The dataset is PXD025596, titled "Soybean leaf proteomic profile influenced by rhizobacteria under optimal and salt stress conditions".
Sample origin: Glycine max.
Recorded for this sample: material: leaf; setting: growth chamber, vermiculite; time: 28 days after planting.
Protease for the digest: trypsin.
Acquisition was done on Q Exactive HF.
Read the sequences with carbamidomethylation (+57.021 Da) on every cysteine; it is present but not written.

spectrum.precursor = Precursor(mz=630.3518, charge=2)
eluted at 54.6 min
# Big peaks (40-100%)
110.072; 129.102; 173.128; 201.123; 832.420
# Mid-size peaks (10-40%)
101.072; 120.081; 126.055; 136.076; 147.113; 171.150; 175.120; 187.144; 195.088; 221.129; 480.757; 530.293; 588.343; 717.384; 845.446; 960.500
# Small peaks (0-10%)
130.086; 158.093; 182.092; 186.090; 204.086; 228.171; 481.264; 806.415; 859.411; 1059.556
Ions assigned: y1 at 175.120 | y6 at 588.343 | y7 at 717.384 | y8 at 832.420 | y9 at 960.500 | y9++ at 480.757 | y10++ at 530.293 | b2 at 201.123 | y1-NH3 at 158.093 | a2 at 173.128 | int. VK at 228.171
Interpretation: TVVKDEGGVSLR (prob. 99%)
Chemical formula: C53H94N16O19
Precursor error: +0.7 ppm
Bonds covered: 6 of 11
Residues the ladder does not order: T1-V2, G7-L11